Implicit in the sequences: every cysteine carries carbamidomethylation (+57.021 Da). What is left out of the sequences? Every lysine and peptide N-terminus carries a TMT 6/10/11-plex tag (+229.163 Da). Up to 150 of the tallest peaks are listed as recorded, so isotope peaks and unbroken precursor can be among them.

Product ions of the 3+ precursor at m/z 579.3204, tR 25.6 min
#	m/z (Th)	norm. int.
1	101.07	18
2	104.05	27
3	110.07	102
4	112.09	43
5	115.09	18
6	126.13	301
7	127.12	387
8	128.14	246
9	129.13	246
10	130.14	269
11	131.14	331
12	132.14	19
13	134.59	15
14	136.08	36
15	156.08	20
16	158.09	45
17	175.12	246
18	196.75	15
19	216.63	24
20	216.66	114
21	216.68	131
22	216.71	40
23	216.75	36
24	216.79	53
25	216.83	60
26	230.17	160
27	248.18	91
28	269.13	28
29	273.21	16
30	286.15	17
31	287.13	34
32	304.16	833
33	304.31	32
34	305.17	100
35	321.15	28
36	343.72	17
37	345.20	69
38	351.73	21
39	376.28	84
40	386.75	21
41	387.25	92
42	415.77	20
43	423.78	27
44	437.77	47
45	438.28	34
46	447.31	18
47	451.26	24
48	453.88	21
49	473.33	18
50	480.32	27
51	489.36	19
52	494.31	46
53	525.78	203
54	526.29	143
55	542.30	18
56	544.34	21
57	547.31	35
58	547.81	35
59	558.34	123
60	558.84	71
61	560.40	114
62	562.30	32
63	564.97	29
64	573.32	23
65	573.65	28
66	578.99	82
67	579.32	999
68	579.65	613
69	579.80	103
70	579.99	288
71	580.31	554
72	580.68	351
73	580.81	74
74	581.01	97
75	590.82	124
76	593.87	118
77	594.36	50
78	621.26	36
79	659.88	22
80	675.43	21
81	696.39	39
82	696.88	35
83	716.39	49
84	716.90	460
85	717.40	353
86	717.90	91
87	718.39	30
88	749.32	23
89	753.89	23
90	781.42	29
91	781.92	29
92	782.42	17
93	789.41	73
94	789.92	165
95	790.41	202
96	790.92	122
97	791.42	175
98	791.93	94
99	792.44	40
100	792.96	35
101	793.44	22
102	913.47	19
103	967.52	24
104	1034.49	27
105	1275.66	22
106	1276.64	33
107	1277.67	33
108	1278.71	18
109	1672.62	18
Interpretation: DKATLQAMDER
Posterior probability: 0.99
Runners-up: none
Mods: only the fixed ones
Chemical formula: C67[13C]8H128N18[15N]2O24S
Calculated monoisotopic mass: 1734.9340 Da
Error: +3.1 ppm
Bond coverage: 9 of 10
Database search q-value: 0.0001
Protein match: Kynurenine--oxoglutarate transaminase 1 (Kyat1, Q08415)
Protein positions: 404-414
Taxon: Rattus norvegicus
Neutral mass: 1734.939 Da
Interpreted peaks: 175.12: y(1) +R, 304.16: y(2) +E, 621.26: y(5) +AMD, 749.32: y(6) +Q, 1034.49: y(9) +ATL, 696.39: y(10)^2 +K, 345.20: b(1) +D, 351.73: b(2)^2 +K, 387.25: b(3)^2 +A, 437.77: b(4)^2 +T, 494.31: b(5)^2 +L, 558.34: b(6)^2 +Q, 593.87: b(7)^2 +A, 716.90: b(9)^2 +MD, 781.42: b(10)^2 +E, 158.09: y(1)-NH3, 286.15: y(2)-H2O, 287.13: y(2)-NH3, 573.32: precursor-H2O^3, 573.65: precursor-NH3^3, 579.32: precursor^3, 101.07: imm(Q), 104.05: imm(M), 112.09: imm(R-NH3), 230.17: whole tag, 126.13: tag reporter, 127.12: tag reporter, 128.14: tag reporter, 129.13: tag reporter, 130.14: tag reporter, 131.14: tag reporter, 132.14: tag reporter isotope, 305.17: y(2) isotope, 558.84: b(6)^2 isotope, 579.65: precursor^3 isotope, 579.99: precursor^3 2nd isotope, 594.36: b(7)^2 isotope, 696.88: y(10)^2 isotope, 717.40: b(9)^2 isotope, 781.92: b(10)^2 isotope, 782.42: b(10)^2 2nd isotope

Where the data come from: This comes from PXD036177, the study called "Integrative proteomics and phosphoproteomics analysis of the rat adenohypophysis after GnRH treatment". Organism(s): Rattus norvegicus. The sample: material: adenohypophysis; multiplexed conditions: negative control and GnRH (gonadorelin) treated. Digestion protease: trypsin. The spectra come from Q Exactive HF, and fragmentation was by HCD.